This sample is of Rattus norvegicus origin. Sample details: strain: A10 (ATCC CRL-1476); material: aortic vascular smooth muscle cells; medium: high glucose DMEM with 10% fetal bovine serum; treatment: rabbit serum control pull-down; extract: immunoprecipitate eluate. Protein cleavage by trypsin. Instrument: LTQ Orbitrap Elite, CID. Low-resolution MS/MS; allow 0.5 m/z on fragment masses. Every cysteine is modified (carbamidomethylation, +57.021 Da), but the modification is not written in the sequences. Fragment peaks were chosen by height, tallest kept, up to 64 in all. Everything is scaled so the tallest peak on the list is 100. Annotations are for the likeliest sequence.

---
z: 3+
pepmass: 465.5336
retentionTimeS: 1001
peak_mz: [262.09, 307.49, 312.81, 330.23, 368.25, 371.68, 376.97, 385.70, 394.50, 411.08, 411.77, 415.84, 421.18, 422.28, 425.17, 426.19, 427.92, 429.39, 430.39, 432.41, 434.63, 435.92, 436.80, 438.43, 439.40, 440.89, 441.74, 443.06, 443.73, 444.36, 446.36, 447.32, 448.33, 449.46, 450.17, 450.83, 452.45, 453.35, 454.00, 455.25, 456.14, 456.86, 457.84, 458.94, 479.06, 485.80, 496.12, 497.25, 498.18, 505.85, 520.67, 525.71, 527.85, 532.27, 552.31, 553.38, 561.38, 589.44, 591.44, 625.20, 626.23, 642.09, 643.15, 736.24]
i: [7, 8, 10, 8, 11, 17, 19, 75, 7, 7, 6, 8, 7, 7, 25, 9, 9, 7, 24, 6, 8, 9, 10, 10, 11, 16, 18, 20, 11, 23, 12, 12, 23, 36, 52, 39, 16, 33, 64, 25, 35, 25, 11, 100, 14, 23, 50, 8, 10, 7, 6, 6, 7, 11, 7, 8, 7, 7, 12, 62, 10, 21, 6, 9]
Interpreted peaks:
y(2) +DK: 262.09
y(3) +Y: 425.17
y(4) +A: 496.12
y(5) +E: 625.20
y(7)(2+) +YQ: 458.94
b(4): 479.06
b(5) +Y: 642.09
b(6)(2+) +Q: 385.70
b(7)(2+) +E: 450.17
b(8)(2+) +A: 485.80
y(3) iso1: 426.19
y(4) iso1: 497.25
y(5) iso1: 626.23
b(5) iso1: 643.15
Peptide: PHEDYQEAYDK - secure, 99%
PTMs: none; Molecular formula: C61H83N15O23; Mass error: +0.2 ppm; Share of listed intensity explained: 39%; Cleavages seen: 6 of 10; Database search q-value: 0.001; Measured neutral mass: 1393.579 Da